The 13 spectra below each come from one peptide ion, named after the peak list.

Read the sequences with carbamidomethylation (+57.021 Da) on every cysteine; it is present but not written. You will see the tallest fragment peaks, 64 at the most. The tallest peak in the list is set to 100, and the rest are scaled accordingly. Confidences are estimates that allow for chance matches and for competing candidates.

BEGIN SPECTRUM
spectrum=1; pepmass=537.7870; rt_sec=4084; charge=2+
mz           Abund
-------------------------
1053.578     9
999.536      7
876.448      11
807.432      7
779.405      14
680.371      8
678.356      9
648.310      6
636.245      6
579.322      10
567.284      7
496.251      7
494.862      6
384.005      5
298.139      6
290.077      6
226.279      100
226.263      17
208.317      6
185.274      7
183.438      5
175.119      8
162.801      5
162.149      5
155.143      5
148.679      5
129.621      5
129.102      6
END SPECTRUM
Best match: [Gln->pyro-Glu]-QRLDALYGR (0.99)
Monoisotopic mass: 1073.5618 Da
Error: -2.2 ppm
Residues whose order the peaks leave open: Q1-R2, L3-D4, Y7-G8
Assigned peaks: y1 (175.119), y5 (579.322), y7 (807.432), b4 (496.251), b5 (567.284), b6 (680.371)

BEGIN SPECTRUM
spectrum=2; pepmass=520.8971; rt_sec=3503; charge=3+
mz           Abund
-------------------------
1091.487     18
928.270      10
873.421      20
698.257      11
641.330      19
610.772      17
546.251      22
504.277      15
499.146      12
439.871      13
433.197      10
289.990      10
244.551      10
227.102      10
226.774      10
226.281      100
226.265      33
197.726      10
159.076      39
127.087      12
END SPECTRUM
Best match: DAGPESMTMHLESR (0.90)
Monoisotopic mass: 1559.6708 Da
Error: -0.9 ppm
Residues whose order the peaks leave open: D1-P4, S6-M7, T8-M9, L11-R14
Assigned peaks: y4 (504.277), y5 (641.330), y7 (873.421), y9 (1091.487), y9++ (546.251), y10++ (610.772), a2 (159.076)

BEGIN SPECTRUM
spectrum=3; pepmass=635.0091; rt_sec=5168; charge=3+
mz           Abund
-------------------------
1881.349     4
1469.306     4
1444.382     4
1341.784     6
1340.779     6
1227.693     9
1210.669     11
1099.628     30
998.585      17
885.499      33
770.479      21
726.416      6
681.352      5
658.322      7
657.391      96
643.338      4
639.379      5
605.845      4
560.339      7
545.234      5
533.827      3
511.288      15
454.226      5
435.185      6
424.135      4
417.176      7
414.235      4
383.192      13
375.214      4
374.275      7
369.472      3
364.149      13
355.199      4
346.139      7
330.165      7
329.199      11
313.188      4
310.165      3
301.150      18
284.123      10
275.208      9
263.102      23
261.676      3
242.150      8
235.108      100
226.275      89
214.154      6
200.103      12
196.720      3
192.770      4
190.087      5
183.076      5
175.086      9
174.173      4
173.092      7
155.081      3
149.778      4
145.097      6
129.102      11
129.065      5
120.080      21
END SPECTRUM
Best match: DFTAQIQTLDIPGEVKK (0.99)
Monoisotopic mass: 1902.0098 Da
Error: -2.3 ppm
Residues whose order the peaks leave open: D1-F2, G13-E14
Assigned peaks: y2 (275.208), y3 (374.275), y5 (560.339), y6 (657.391), y6++ (329.199), y7 (770.479), y8 (885.499), y9 (998.585), y10 (1099.628), y11 (1227.693), y12 (1340.779), b2 (263.102), b3 (364.149), b4 (435.185), y1-H2O (129.102), y6-H2O (639.379), y11-NH3 (1210.669), b3-H2O (346.139), b4-H2O (417.176), b5-H2O (545.234), b6-H2O (658.322), a2 (235.108), TA-CO internal (145.097), PG internal (155.081), TA internal (173.092), AQ internal (200.103), QI-CO internal (214.154), QI internal (242.150), PGE internal (284.123), TAQ internal (301.150), AQI internal (313.188), TLD internal (330.165), DIPG internal (383.192), TAQI internal (414.235), PGEVK internal (511.288), Imm-F (120.080), y12 isotope (1341.784)

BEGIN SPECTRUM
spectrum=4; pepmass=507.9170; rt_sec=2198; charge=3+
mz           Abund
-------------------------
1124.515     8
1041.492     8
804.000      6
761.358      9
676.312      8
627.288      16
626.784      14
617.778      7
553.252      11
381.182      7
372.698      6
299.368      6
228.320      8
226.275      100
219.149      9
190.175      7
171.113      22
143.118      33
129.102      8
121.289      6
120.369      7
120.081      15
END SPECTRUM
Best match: AVVFGDATHSAAM[Oxidation]TK (0.90)
Monoisotopic mass: 1520.7293 Da
Error: -0.1 ppm
Residues whose order the peaks leave open: A1-V2, G5-T8, H9-K15
Assigned peaks: y7 (761.358), y7++ (381.182), y11++ (553.252), y12++ (626.784), y13++ (676.312), b2 (171.113), y1-H2O (129.102), y11-CH4SO (1041.492), y12-H2O++ (617.778), a2 (143.118), Imm-F (120.081), y12++ isotope (627.288)

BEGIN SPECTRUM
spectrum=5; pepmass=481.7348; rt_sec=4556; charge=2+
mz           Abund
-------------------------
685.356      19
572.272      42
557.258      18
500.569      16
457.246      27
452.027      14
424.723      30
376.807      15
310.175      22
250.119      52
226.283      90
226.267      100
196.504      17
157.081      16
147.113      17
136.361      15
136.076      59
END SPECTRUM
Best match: NYLDFYK (0.99)
Monoisotopic mass: 961.4545 Da
Error: +0.5 ppm
Residues whose order the peaks leave open: N1-Y2
Assigned peaks: y1 (147.113), y2 (310.175), y3 (457.246), y4 (572.272), y5 (685.356), a2 (250.119), Imm-Y (136.076)

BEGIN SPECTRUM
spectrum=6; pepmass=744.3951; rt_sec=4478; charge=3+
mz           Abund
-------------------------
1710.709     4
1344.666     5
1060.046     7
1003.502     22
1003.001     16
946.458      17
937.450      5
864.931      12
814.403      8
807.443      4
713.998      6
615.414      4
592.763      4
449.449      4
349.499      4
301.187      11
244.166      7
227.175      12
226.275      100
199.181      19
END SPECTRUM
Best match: LLLYTLNGGRDEVSGDQVGPK (0.90)
Monoisotopic mass: 2230.1594 Da
Error: +1.8 ppm
Residues whose order the peaks leave open: L6-V18, P20-K21
Assigned peaks: y2 (244.166), y3 (301.187), y16++ (814.403), y17++ (864.931), y18++ (946.458), y19++ (1003.001), b2 (227.175), y18-H2O++ (937.450), a2 (199.181), y19++ isotope (1003.502)

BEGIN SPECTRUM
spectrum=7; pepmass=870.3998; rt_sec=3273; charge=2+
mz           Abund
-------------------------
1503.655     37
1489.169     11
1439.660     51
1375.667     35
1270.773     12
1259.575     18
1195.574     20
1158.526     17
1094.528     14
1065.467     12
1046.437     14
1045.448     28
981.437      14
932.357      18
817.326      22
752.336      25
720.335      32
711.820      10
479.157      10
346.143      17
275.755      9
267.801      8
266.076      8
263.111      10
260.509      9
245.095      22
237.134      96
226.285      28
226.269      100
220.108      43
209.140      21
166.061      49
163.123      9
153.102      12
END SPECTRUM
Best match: VHPM[Oxidation]TLLDAM[Oxidation]CTYR (0.90)
Monoisotopic mass: 1738.7841 Da
Error: +0.6 ppm
Residues whose order the peaks leave open: V1-H2, P3-M4, A9-R14
Assigned peaks: y6 (817.326), y7 (932.357), y8 (1045.448), y9 (1158.526), y10 (1259.575), y12 (1503.655), y12++ (752.336), b2 (237.134), y9-CH4SO (1094.528), y10-CH4SO (1195.574), y12-CH4SO (1439.660), y12-CH4SO++ (720.335), a2 (209.140), PM[Oxidation]T internal (346.143)

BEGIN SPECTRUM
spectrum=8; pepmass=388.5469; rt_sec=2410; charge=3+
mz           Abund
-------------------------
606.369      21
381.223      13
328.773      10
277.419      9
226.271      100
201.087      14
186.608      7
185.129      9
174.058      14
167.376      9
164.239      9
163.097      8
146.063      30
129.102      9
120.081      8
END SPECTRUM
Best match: [Acetyl]-MEAIAPKPHK (0.90)
Monoisotopic mass: 1162.6169 Da
Error: +1.7 ppm
Residues whose order the peaks leave open: E2-A5, P6-K7, P8-K10
Assigned peaks: y3 (381.223), y5 (606.369), b1 (174.058), y1-H2O (129.102), a1 (146.063)

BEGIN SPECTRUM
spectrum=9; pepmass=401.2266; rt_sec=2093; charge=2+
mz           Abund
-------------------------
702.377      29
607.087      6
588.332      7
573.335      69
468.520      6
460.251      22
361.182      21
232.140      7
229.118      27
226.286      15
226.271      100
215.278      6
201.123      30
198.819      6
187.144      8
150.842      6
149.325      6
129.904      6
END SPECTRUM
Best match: VELVEGR (0.99)
Monoisotopic mass: 800.4392 Da
Error: -0.7 ppm
Residues whose order the peaks leave open: G6-R7
Assigned peaks: y2 (232.140), y3 (361.182), y4 (460.251), y5 (573.335), y6 (702.377), b2 (229.118), a2 (201.123)

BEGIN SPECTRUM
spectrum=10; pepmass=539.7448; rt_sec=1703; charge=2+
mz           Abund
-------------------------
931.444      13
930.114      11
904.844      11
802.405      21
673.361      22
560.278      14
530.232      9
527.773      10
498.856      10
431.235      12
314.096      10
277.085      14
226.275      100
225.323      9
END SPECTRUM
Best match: M[Oxidation]EELEAANR (0.99)
Monoisotopic mass: 1077.4761 Da
Error: -1.0 ppm
Residues whose order the peaks leave open: A6-R9
Assigned peaks: y4 (431.235), y5 (560.278), y6 (673.361), y7 (802.405), y8 (931.444), b2 (277.085)

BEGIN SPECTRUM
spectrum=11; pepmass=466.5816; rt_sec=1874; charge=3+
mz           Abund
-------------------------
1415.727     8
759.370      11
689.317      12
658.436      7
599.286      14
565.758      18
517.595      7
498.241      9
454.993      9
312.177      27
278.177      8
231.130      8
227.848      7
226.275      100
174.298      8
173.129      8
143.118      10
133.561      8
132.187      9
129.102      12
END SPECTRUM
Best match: KVMNVNLTADHR (0.90)
Monoisotopic mass: 1396.7245 Da
Error: -1.1 ppm
Residues whose order the peaks leave open: K1-L7, A9-D10, H11-R12
Assigned peaks: y2 (312.177), y4 (498.241), y5 (599.286)

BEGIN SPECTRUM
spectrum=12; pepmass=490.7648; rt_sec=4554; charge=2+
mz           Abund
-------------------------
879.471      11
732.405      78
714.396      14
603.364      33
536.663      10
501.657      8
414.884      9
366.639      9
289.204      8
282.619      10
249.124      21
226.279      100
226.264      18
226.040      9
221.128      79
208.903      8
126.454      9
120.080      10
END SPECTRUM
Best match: TFEAIMLR (0.90)
Monoisotopic mass: 979.5161 Da
Error: -1.1 ppm
Residues whose order the peaks leave open: A4-R8
Assigned peaks: y5 (603.364), y6 (732.405), y7 (879.471), b2 (249.124), y6-H2O (714.396), a2 (221.128), Imm-F (120.080)

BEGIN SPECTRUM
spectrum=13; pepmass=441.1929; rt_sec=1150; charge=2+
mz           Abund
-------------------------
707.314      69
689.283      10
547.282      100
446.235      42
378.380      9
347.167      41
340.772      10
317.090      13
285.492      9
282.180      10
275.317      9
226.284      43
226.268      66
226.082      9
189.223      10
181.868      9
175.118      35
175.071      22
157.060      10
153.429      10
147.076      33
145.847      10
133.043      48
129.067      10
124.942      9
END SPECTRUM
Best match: SSCTVGDR (0.99)
Monoisotopic mass: 880.3709 Da
Error: +0.4 ppm
Residues whose order the peaks leave open: G6-D7
Assigned peaks: y1 (175.118), y3 (347.167), y4 (446.235), y5 (547.282), y6 (707.314), b2 (175.071), b2-H2O (157.060), b3-H2O (317.090), a2 (147.076), Imm-C(cam) (133.043)

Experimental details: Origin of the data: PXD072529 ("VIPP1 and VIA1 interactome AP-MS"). Organisms in this study: Synechocystis sp. PCC 6803 and Chlamydomonas reinhardtii. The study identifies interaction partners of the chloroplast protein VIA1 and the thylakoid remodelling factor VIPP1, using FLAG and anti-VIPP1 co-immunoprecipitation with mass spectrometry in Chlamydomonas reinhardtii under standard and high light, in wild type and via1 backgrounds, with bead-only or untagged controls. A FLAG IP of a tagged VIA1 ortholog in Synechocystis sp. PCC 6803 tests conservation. Recorded for this sample: extract: co-immunoprecipitation eluate, in-gel trypsin digest. Digestion was done with trypsin. MS2 fragmentation method: HCD.